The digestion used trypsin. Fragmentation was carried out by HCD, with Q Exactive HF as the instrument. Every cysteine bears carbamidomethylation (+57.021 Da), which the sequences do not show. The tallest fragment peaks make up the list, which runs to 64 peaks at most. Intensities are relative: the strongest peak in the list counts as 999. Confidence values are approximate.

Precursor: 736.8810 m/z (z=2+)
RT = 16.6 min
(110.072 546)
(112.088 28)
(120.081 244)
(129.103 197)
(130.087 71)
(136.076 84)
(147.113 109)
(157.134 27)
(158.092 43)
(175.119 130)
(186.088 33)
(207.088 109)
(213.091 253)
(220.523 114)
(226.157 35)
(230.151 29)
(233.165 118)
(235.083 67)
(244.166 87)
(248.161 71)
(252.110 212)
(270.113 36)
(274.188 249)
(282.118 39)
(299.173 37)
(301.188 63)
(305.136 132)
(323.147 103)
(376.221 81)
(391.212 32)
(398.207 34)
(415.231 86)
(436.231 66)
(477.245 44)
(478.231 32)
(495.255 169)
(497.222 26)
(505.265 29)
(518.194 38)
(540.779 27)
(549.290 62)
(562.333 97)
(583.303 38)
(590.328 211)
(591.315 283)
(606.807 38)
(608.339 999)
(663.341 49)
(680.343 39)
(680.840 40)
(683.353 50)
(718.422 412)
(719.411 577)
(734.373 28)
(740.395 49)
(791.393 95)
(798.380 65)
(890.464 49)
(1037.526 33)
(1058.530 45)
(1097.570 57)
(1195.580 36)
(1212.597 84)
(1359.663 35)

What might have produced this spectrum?
HNALFVGAGTEGATK - 99%

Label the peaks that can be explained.
  110.072 imm H
  120.081 imm F
  129.103 y1-H2O
  130.087 y1-NH3
  147.113 y1
  186.088 int. GAG
  230.151 y2-H2O
  235.083 b2-NH3
  248.161 y2
  252.110 b2
  299.173 int. NAL
  301.188 y3-H2O
  305.136 b3-H2O
  323.147 b3
  376.221 y4
  436.231 b4
  505.265 y5
  583.303 b5
  663.341 y7
  734.373 y8
  791.393 y9
  890.464 y10
  1037.526 y11

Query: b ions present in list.
b2, b3, b4 and b5.